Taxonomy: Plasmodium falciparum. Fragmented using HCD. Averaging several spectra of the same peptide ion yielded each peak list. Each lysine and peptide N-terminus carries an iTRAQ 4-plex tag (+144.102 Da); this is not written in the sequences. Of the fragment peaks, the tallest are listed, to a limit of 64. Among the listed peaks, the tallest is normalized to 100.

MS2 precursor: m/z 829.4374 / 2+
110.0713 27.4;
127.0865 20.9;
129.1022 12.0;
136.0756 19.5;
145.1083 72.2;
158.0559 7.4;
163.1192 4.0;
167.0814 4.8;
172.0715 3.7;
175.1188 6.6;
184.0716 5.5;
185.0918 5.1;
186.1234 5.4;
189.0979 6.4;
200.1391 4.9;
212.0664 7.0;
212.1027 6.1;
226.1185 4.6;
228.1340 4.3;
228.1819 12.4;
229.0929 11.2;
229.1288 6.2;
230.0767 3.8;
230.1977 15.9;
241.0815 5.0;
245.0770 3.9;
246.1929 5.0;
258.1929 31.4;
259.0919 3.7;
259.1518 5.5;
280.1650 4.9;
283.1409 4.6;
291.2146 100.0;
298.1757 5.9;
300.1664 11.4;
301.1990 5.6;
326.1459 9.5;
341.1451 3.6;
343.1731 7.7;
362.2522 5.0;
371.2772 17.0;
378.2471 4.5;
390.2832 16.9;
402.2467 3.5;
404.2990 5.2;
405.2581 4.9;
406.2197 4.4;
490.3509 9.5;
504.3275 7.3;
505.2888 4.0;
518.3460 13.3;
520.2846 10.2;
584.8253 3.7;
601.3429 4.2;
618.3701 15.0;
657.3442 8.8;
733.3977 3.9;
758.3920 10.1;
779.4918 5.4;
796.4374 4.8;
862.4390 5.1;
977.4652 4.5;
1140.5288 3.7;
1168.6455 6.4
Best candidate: LLFYDEDNNVK
Posterior probability: 0.99
Matched intensity: 55% | Bonds covered: 10 of 10 | Order not fixed by the main ion series: none
Peaks accounted for:
* 136.0756 = Y immonium
* 145.1083 = intact tag
* 229.0929 = int NN
* 230.0767 = int DN
* 230.1977 = a1
* 245.0770 = int DE
* 258.1929 = b1
* 291.2146 = y1
* 371.2772 = b2
* 390.2832 = y2
* 490.3509 = a3
* 504.3275 = y3
* 518.3460 = b3
* 601.3429 = y4-NH3
* 618.3701 = y4
* 733.3977 = y5
* 796.4374 = b5
* 862.4390 = y6
* 977.4652 = y7
* 1140.5288 = y8